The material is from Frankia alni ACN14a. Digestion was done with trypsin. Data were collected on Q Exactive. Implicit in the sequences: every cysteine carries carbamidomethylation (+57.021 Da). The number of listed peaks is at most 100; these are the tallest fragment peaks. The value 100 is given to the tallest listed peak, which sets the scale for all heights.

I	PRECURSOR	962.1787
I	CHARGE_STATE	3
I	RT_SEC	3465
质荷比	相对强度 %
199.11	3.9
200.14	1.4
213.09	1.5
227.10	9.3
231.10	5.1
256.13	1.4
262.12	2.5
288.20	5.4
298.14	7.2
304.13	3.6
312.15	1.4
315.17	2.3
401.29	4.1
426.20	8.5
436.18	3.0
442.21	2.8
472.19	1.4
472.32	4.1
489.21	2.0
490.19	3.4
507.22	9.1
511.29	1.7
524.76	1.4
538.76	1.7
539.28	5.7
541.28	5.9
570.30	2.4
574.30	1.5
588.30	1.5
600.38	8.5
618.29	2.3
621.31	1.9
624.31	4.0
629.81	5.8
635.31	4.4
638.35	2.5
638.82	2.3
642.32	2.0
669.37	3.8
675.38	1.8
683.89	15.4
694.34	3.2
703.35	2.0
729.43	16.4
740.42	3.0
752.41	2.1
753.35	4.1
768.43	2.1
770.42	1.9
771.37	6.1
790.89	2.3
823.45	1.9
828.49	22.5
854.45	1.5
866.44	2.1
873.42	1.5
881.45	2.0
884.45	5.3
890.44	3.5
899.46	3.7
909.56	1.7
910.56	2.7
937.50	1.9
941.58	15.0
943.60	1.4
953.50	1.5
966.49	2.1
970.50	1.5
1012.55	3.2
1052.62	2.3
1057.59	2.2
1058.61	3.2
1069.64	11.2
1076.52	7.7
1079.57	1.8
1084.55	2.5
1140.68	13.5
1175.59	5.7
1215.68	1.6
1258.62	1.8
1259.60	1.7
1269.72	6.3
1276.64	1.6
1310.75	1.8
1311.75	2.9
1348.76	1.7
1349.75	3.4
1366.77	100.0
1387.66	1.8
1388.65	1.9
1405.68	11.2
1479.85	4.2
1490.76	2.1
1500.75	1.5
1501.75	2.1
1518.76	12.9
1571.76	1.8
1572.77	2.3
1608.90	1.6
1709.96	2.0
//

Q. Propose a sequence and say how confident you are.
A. SSFNAKPGTWVTEIPEAQLVEQAIIR (0.99)

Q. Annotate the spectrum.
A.
- y2+, 288.20
- y3+, 401.29
- y4+, 472.32
- y5+, 600.38
- y6+, 729.43
- y7+, 828.49
- y8+, 941.58
- y9+, 1069.64
- y10+, 1140.68
- y11+, 1269.72
- y12+, 1366.77
- y12++, 683.89
- y13+, 1479.85
- y14+, 1608.90
- y15+, 1709.96
- b4+, 436.18
- b5+, 507.22
- b6+, 635.31
- b9+, 890.44
- b10+, 1076.52
- b10++, 538.76
- b11+, 1175.59
- b11++, 588.30
- b12+, 1276.64
- b12++, 638.82
- b13+, 1405.68
- b13++, 703.35
- b14+, 1518.76
- y9-NH3+, 1052.62
- y12-H2O+, 1348.76
- y12-NH3+, 1349.75
- y12-NH3++, 675.38
- b3-H2O+, 304.13
- b5-H2O+, 489.21
- b5-NH3+, 490.19
- b6-NH3+, 618.29
- b12-H2O+, 1258.62
- b12-NH3+, 1259.60
- b12-H2O++, 629.81
- b13-H2O+, 1387.66
- b13-NH3+, 1388.65
- b13-H2O++, 694.34
- b14-H2O+, 1500.75
- a14+, 1490.76
- internal PE-CO, 199.11
- internal AK, 200.14
- internal TE-H2O, 213.09
- internal PE, 227.10
- internal TE, 231.10
- internal PGT, 256.13
- internal FN, 262.12
- internal PEA, 298.14
- internal PEAQ, 426.20
- internal PGTW, 442.21
- internal PEAQL, 539.28
- internal PGTWV, 541.28
- internal PEAQLV, 638.35
- internal PGTWVT, 642.32
- b14-H2O+ iso1, 1501.75

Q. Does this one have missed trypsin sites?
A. Missed sites: 0.